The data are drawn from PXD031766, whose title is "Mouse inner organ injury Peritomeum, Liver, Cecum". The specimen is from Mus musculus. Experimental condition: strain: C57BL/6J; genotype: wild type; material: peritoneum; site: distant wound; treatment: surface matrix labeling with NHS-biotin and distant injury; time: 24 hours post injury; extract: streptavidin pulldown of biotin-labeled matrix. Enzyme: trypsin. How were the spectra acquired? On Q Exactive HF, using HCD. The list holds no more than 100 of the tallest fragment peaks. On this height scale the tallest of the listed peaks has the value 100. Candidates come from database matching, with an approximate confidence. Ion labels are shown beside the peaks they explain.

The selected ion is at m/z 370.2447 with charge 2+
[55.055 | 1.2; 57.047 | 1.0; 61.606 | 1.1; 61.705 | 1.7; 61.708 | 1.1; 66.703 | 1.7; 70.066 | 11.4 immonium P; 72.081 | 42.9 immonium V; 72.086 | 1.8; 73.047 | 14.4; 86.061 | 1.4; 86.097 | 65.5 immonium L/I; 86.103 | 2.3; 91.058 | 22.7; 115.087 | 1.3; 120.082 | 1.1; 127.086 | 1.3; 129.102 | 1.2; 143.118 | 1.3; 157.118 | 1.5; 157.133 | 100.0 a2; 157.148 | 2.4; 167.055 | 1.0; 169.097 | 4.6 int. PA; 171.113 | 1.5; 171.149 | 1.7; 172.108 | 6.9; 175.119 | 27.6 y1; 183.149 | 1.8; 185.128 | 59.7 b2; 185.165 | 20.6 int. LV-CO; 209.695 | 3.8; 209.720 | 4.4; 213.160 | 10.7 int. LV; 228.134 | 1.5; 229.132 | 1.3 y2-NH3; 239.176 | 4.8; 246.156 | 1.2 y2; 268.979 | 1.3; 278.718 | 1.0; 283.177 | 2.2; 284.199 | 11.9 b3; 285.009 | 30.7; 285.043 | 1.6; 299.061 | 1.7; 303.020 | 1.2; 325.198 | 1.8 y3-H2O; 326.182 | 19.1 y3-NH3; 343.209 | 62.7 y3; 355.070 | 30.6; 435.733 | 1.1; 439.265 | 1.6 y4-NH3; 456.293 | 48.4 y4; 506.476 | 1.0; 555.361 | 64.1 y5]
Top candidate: ALVLPAR [98%]
PTMs: none
Calculated mass: 738.4752 Da
Error: -0.5 ppm
Matched intensity: 78%
Bond coverage: 5 of 6
Taxon: Mus musculus
Precursor neutral mass: 738.475 Da
Cleavage: one end was not made by the enzyme